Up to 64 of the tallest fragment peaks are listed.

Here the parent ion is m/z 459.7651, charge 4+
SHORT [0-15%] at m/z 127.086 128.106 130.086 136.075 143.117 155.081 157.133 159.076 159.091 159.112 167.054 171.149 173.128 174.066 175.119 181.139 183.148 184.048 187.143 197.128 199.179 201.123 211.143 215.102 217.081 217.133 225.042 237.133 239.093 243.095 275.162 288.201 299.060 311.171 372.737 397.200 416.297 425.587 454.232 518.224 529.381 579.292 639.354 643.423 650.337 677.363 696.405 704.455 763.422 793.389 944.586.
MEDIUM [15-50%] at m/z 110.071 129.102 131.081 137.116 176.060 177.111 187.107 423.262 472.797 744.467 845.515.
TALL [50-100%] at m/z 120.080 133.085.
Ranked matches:
  FKGPFTDVVTTNLKLR 99%
Modified residues: none
Formula: C85H138N22O23
Precursor error: +0.4 ppm
Matched intensity: 35%
Backbone bonds with an ion: 9 of 15
Protein's organism: Homo sapiens
Neutral mass: 1835.031 Da
Fragment annotation:
175.119  y1
288.201  y2
416.297  y3
529.381  y4
643.423  y5
744.467  y6
372.737  y6(2+)
845.515  y7
423.262  y7(2+)
944.586  y8
472.797  y8(2+)
793.389  b7
397.200  b7(2+)
120.080  F immonium

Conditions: The sample was prepared from Homo sapiens. Sample conditions: material: primary proximal tubular epithelial cells; method: SILAC spike-in (heavy reference), Q Exactive. Fragmentation: HCD.